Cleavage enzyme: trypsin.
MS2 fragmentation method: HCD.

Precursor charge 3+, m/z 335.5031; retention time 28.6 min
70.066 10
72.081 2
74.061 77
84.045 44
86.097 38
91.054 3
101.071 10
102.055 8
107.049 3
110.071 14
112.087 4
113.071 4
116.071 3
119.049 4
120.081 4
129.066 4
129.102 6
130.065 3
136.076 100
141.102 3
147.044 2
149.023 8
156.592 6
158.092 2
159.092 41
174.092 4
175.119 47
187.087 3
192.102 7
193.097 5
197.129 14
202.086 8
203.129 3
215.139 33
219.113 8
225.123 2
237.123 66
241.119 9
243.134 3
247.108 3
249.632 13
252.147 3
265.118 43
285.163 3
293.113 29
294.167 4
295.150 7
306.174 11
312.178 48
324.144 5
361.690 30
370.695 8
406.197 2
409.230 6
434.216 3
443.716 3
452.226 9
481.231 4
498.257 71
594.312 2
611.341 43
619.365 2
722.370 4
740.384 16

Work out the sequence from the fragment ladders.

For the precursor at m/z 335.5031 in charge state 3+, the neutral mass is 1003.487 Da.

The y series goes from the C-terminus, and its starting value is water plus a proton (19.018):
y1 175.119: +156.101 = R
y2 312.178: +137.059 = H
y3 498.257: +186.079 = W
y4 611.341: +113.084 = L/I
y5 740.384: +129.043 = E
Step from the final y ion to the whole peptide (MH+): 264.11 = a mass that would fit T + Y

What the steps support is {264.11}ELWHR; they leave the rest open. Any L could be I.

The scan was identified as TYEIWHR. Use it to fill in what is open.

The gap of 264.11 is TY, calculated 264.111.
Total: 1003.488 Da calculated, 1003.487 Da from the precursor.

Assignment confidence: 0.99
Matched peaks:
ion	m/z
a1	74.061
imm(E-H2O)	84.045
imm(L/I)	86.097
imm(E)	102.055
imm(H)	110.071
imm(R-NH3)	112.087
imm(Y)	136.076
y2²⁺	156.592
y1-NH3	158.092
imm(W)	159.092
y1	175.119
EI-CO internal	215.139
EI-H2O internal	225.123
a2	237.123
y3-NH3²⁺	241.119
EI internal	243.134
b2-H2O	247.108
y3²⁺	249.632
b2	265.118
YE internal	293.113
y2-H2O	294.167
y2-NH3	295.150
y4²⁺	306.174
y2	312.178
WH internal	324.144
y5-H2O²⁺	361.690
y5²⁺	370.695
YEI internal	406.197
y6-NH3²⁺	443.716
y6²⁺	452.226
y3-NH3	481.231
y3	498.257
y4-NH3	594.312
y4	611.341
y5-H2O	722.370
y5	740.384